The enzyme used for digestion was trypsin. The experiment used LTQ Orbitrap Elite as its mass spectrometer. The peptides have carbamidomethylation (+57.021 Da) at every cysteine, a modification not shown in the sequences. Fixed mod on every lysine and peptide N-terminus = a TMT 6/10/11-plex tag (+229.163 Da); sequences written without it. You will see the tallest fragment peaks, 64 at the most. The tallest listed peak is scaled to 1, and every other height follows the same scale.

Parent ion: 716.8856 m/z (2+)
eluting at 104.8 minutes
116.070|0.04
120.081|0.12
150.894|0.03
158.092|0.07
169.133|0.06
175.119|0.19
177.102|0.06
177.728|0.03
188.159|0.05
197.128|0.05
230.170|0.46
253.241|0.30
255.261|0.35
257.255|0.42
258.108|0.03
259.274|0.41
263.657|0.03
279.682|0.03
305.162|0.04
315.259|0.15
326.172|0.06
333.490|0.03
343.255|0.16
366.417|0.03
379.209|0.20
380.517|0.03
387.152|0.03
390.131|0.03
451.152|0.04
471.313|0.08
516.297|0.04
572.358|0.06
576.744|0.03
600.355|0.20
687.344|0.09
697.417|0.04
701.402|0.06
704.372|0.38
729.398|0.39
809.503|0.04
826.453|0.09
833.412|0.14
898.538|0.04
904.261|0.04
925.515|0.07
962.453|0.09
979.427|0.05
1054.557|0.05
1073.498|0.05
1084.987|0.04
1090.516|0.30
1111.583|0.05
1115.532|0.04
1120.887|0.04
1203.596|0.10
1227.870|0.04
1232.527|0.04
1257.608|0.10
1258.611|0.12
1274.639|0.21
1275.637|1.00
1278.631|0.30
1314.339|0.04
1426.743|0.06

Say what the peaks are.
y1+ +R (175.119), y3+ +GF (379.209), y6+ +PVE (704.372), y7+ +E (833.412), y8+ +E (962.453), y9+ +Q (1090.516), b1+ +I (343.255), b2+ +Q (471.313), b3+ +E (600.355), b4+ +E (729.398), b5+ +P (826.453), b6+ +V (925.515), b7+ +E (1054.557), b8+ +G (1111.583), y1-NH3+ (158.092), y2-NH3+ (305.162), y6-NH3+ (687.344), y9-NH3+ (1073.498), a1+ (315.259), a3+ (572.358), a4+ (701.402), int EPV (326.172), int QEE (387.152), imm(F) (120.081), cleaved tag (230.170)

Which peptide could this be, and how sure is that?
IQEEPVEGFR
Confidence: 0.99